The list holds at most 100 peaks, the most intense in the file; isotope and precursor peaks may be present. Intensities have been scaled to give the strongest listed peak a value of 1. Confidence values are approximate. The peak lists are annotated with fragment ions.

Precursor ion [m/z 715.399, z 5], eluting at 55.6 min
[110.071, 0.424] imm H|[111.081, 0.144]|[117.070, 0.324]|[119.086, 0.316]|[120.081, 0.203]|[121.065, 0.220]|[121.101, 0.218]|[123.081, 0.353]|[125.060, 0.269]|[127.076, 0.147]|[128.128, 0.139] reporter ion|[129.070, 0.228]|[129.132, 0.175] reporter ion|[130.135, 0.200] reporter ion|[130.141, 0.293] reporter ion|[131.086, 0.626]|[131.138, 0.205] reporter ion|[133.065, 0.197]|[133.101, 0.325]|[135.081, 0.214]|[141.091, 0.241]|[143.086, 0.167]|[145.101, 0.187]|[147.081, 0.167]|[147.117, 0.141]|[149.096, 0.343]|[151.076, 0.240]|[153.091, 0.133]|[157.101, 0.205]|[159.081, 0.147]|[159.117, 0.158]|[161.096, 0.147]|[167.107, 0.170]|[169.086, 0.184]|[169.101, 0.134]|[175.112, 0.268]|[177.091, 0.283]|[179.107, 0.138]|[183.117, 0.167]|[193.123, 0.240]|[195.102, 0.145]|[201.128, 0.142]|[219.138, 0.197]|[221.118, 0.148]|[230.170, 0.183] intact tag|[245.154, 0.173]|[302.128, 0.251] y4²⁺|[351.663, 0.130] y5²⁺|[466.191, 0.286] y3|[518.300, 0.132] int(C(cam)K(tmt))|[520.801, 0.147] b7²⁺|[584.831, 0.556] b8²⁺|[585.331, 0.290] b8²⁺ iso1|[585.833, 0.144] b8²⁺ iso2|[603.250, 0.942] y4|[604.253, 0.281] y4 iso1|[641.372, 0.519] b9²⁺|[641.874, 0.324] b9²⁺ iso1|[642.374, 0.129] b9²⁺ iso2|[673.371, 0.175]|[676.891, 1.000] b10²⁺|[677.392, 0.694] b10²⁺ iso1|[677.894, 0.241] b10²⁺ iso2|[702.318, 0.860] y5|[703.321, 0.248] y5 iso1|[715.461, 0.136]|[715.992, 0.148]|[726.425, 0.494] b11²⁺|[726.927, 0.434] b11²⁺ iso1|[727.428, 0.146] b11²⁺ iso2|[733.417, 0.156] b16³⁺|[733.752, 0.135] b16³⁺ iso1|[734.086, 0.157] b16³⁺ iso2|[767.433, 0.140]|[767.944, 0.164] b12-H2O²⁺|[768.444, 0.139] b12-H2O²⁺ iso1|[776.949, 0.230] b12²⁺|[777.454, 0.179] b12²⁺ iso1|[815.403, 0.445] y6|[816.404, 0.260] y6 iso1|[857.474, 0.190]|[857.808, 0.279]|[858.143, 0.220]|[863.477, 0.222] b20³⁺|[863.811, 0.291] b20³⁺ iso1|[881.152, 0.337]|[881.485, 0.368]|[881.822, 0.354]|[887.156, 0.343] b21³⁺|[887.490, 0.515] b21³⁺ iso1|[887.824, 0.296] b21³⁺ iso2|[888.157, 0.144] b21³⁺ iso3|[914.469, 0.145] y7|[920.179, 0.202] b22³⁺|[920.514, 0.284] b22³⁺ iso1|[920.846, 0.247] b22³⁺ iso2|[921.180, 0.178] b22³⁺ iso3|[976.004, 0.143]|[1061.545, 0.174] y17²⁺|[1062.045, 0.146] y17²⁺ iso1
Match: (tmt)-DVRPITEQIAVTAGC(cam)K(tmt)TTTSAVIVHC(cam)MR
Probability: 99%
Alternatives: n/a
Formula: C146[13C]8H264N42[15N]2O46S3; Calculated monoisotopic mass: 3571.9043 Da; Explained intensity: 58%; From protein: Carboxylesterase 1F (Ces1f, Q91WU0); Position in protein: 259-286; Neutral mass: 3571.959 Da; Residues whose order the peaks leave open: D1-E7, A13-K16, T17-S20, C26-R28

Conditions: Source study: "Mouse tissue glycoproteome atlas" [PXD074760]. Taxonomy: Mus musculus. Recorded for this sample: strain: C57BL/6N; material: small intestine; extract: glycopeptide enriched (ZIC-HILIC); sex: 5 male and 5 female mice plus pooled reference in one TMT set. Protease for the digest: trypsin. Instrument = Orbitrap Exploris 240; fragmentation = HCD.